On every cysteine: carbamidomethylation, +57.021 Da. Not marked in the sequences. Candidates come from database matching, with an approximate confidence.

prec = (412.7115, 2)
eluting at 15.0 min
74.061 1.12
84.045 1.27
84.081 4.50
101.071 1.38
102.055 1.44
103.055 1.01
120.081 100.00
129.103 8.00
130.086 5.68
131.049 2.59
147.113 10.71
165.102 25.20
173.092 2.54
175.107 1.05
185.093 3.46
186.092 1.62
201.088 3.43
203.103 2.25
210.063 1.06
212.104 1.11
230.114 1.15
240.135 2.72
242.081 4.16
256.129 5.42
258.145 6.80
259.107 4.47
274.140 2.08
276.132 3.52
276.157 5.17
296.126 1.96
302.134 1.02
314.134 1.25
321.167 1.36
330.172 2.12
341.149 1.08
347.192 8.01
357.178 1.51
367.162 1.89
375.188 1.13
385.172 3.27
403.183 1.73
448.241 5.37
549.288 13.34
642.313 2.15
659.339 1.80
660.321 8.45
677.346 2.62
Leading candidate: FQTTAEK
Assignment confidence: high, 99%
Mods: none; Chemical formula: C36H57N9O13; Calculated monoisotopic mass: 823.4076 Da; Source protein: Large ribosomal subunit protein uL3 (rpl-3, P50880); Protein positions: 376-382; Taxon: Caenorhabditis elegans; Measured neutral mass: 823.408 Da; Stretches of unproven order: none
Peak identities:
74.061 1.12 (Imm-T)
84.045 1.27 (Imm-E-H2O)
84.081 4.50 (Imm-K-NH3)
101.071 1.38 (Imm-Q)
102.055 1.44 (Imm-E)
103.055 1.01 (none)
120.081 100.00 (Imm-F)
129.103 8.00 (y(1)-H2O)
130.086 5.68 (y(1)-NH3)
131.049 2.59 (none)
147.113 10.71 (y(1))
165.102 25.20 (none)
173.092 2.54 (internal-TA)
175.107 1.05 (internal-TT-CO)
185.093 3.46 (internal-TT-H2O)
186.092 1.62 (none)
201.088 3.43 (internal-AE)
203.103 2.25 (internal-TT)
210.063 1.06 (none)
212.104 1.11 (internal-QT-H2O)
230.114 1.15 (internal-QT)
240.135 2.72 (none)
242.081 4.16 (none)
256.129 5.42 (internal-TTA-H2O)
258.145 6.80 (y(2)-H2O)
259.107 4.47 (b(2)-NH3)
274.140 2.08 (internal-TTA)
276.132 3.52 (b(2))
276.157 5.17 (y(2))
296.126 1.96 (none)
302.134 1.02 (internal-TAE)
314.134 1.25 (none)
321.167 1.36 (none)
330.172 2.12 (none)
341.149 1.08 (none)
347.192 8.01 (y(3))
357.178 1.51 (none)
367.162 1.89 (none)
375.188 1.13 (none)
385.172 3.27 (none)
403.183 1.73 (internal-TTAE)
448.241 5.37 (y(4))
549.288 13.34 (y(5))
642.313 2.15 (none)
659.339 1.80 (y(6)-H2O)
660.321 8.45 (y(6)-NH3)
677.346 2.62 (y(6))

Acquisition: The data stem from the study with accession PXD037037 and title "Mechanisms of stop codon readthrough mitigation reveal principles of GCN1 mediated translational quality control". Organisms in this study: Caenorhabditis elegans and Homo sapiens. The enzyme used for digestion was trypsin. Spectra were recorded on Q Exactive HF using HCD fragmentation.